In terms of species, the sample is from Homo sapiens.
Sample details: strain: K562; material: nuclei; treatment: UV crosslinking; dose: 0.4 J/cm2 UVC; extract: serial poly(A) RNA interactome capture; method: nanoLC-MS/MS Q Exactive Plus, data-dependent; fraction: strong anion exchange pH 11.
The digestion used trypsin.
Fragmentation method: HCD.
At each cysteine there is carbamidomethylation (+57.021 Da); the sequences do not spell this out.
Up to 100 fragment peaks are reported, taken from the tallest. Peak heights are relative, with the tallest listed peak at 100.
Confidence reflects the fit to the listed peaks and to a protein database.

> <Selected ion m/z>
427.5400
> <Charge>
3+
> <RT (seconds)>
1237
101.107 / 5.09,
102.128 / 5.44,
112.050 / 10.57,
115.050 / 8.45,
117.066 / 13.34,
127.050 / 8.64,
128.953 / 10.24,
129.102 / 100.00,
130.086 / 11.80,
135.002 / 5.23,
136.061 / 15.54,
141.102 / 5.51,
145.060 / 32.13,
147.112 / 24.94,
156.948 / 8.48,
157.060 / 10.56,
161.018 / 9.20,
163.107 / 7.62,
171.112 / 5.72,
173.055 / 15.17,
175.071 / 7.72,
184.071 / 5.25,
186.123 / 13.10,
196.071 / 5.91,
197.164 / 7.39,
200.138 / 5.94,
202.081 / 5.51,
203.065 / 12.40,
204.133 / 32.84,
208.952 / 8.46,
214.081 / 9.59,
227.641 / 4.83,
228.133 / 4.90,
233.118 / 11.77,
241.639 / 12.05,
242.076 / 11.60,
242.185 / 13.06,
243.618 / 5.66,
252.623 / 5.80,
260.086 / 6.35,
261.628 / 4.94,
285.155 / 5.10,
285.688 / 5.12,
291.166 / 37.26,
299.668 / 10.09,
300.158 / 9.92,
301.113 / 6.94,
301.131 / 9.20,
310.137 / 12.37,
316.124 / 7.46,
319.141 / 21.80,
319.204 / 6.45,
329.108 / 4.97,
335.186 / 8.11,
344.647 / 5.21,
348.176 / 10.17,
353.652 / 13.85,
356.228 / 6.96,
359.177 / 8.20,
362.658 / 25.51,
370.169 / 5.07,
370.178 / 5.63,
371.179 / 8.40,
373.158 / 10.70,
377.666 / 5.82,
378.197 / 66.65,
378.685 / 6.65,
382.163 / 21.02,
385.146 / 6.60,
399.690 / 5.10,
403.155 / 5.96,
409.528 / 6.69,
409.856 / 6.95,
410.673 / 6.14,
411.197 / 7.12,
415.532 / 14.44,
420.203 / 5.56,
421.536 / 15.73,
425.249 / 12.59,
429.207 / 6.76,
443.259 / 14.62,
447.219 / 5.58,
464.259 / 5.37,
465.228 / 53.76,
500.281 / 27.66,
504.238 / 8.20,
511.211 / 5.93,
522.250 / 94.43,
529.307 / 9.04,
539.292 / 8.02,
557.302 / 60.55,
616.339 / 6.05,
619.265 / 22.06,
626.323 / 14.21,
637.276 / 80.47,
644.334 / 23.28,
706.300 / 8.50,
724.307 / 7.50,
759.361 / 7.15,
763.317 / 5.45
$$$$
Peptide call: KLGGSGGSN(deam)GSSSGK, 99%
Modified residues: deamidation on N9
Chemical formula: C49H85N17O23
Calculated mass: 1279.6004 Da
Precursor mass error: -1.8 ppm
Intensity explained: 78%
Cleavages seen: 12 of 14
Fragment assignments: 101.107 [a1] | 115.050 [int. GG] | 117.066 [int. GS-CO] | 127.050 [int. GS-H2O] | 129.102 [y1-H2O] | 130.086 [y1-NH3] | 141.102 [b3-H2O 2+] | 145.060 [int. GS] | 147.112 [y1] | 157.060 [int. SS-H2O] | 171.112 [int. LG] | 173.055 [int. N(deam)G] | 175.071 [int. SS] | 184.071 [int. GGS-H2O] | 186.123 [y2-H2O] | 202.081 [int. GGS] | 203.065 [int. SN(deam)] | 204.133 [y2] | 228.133 [int. LGG] | 233.118 [y5 2+] | 241.639 [b6-H2O 2+] | 242.076 [int. GSN(deam)-H2O] | 242.185 [b2] | 252.623 [y6-H2O 2+] | 260.086 [int. GSN(deam)] | 261.628 [y6 2+] | 291.166 [y3] | 310.137 [y7-H2O 2+] | 319.141 [y7 2+] | 353.652 [y8-H2O 2+] | 356.228 [b4] | 362.658 [y8 2+] | 371.179 [b9-H2O 2+] | 378.197 [y4] | 382.163 [y9-H2O 2+] | 399.690 [b10-H2O 2+] | 410.673 [y10-H2O 2+] | 421.536 [prec-H2O 3+] | 425.249 [b5-H2O] | 443.259 [b5] | 447.219 [y5-H2O] | 465.228 [y5] | 500.281 [b6] | 504.238 [y6-H2O] | 511.211 [y13-H2O 2+] | 522.250 [y6] | 529.307 [a7] | 539.292 [b7-H2O] | 557.302 [b7] | 616.339 [a8] | 619.265 [y7-H2O] | 626.323 [b8-H2O] | 637.276 [y7] | 644.334 [b8] | 706.300 [y8-H2O] | 724.307 [y8] | 759.361 [b9] | 763.317 [y9-H2O]